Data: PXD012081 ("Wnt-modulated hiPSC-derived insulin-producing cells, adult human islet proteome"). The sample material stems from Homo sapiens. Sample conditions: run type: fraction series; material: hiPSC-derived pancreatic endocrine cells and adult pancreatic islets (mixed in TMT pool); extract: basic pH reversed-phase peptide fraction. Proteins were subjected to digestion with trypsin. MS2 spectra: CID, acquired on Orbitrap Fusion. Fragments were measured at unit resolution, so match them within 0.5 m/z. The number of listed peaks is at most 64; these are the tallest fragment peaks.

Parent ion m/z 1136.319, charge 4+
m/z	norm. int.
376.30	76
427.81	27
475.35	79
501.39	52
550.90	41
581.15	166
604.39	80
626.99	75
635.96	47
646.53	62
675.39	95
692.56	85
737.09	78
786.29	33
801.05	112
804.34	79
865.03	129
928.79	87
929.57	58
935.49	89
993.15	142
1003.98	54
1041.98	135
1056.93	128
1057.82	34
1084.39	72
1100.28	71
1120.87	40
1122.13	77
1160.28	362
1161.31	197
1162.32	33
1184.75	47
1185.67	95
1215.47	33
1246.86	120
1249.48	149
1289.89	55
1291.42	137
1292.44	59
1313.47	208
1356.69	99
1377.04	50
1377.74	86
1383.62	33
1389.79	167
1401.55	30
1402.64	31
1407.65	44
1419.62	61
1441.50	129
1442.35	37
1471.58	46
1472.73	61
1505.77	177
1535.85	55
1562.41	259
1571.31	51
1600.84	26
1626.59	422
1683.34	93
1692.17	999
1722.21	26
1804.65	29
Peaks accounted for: {"y1+": 376.30, "b5++": 427.81, "y2+": 475.35, "b6++": 501.39, "b7++": 550.90, "y8++": 581.15, "y3+": 604.39, "y4+": 675.39, "y5-H2O+": 786.29, "b12++": 801.05, "y5+": 804.34, "b13++": 865.03, "b14++": 928.79, "y6+": 935.49, "b15++": 993.15, "b16++": 1056.93, "b7+": 1100.28, "b17++": 1120.87, "y8+": 1160.28, "y8+ isotope": 1161.31, "b18++": 1185.67, "y18++": 1215.47, "b19++": 1249.48, "y9+": 1291.42, "y9+ isotope": 1292.44, "b20++": 1313.47, "b21++": 1377.74, "b10-H2O+": 1383.62, "y10-NH3+": 1402.64, "y21++": 1407.65, "y10+": 1419.62, "b22++": 1441.50, "y22++": 1471.58, "b11+": 1472.73, "b23++": 1505.77, "y23++": 1535.85, "b24++ or y24-H2O++": 1562.41, "y24++": 1571.31, "b12+": 1600.84, "b25++": 1626.59, "b26++": 1692.17}
Proposed sequence: (tmt)-TQHEEFVTSLAQQQQQQQ(deam)QQQQQLQMPQMEAEVK(tmt) [0.35]; else (tmt)-TQHEEFVTSLAQQQQQQQQ(deam)QQQQLQMPQMEAEVK(tmt) [0.15]; else (tmt)-TQHEEFVTSLAQQQQQQ(deam)QQQQQQLQMPQMEAEVK(tmt) [0.10]; else (tmt)-TQHEEFVTSLAQQQQQQQQQ(deam)QQQLQMPQMEAEVK(tmt) [0.10]
Too few site-determining ions to place the modification firmly.
Measured neutral mass: 4541.247 Da